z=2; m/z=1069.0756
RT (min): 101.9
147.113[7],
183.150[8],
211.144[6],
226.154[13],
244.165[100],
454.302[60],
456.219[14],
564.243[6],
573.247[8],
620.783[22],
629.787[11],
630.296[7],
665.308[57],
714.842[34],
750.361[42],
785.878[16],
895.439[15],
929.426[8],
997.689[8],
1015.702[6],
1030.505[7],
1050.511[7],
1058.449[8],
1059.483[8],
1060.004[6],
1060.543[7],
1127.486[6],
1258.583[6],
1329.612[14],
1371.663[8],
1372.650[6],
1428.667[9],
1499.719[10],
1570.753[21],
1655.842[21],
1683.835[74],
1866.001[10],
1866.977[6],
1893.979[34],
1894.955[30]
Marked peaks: none made
Shortlist: none found
Measured neutral mass: 2136.137 Da

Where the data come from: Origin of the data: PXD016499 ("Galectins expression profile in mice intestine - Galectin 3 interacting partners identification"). Sample species: Mus musculus. The study asks whether glycolipid- and galectin-driven (GL-Lect) endocytosis operates in mouse intestinal enterocytes. Galectins in jejunum enterocyte lysates were enriched with lactose beads and identified by MS. His-tagged galectin-3 bound to jejunum (versus PBS alone) was pulled down with Ni-NTA to identify its binding partners. Digestion protease: trypsin. Fragmentation: HCD.